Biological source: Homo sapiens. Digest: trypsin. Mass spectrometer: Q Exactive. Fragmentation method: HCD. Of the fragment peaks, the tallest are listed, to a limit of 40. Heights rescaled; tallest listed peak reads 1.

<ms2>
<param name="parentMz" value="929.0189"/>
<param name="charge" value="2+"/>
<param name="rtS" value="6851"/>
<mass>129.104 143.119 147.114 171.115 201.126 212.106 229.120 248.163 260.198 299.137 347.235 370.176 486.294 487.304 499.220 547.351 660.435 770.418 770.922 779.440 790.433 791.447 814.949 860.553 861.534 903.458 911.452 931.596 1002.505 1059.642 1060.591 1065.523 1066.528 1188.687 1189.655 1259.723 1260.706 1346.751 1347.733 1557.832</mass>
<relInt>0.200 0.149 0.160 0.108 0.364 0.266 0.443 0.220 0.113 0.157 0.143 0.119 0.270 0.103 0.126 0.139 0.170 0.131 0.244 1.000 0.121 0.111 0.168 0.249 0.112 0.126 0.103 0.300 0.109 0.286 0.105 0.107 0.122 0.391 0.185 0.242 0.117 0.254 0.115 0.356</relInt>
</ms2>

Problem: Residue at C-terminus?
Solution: Lysine, K.

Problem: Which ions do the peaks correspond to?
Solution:
y1-H2O 129.104
y1 147.114
a2 201.126
PN internal 212.106
b2 229.120
y2 248.163
PNS internal 299.137
y3 347.235
APNS internal 370.176
PNSAE internal 499.220
y5 547.351
y6 660.435
y15-H2O^2+ 770.418
y15-NH3^2+ 770.922
y15^2+ 779.440
y16^2+ 814.949
y8 860.553
y9 931.596
y10 1059.642
y11 1188.687
y12 1259.723
y13 1346.751
y15 1557.832

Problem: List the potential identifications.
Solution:
- DLAPNSAEQASILSLVTK, probability 99%

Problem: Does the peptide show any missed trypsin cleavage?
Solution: No missed cleavages.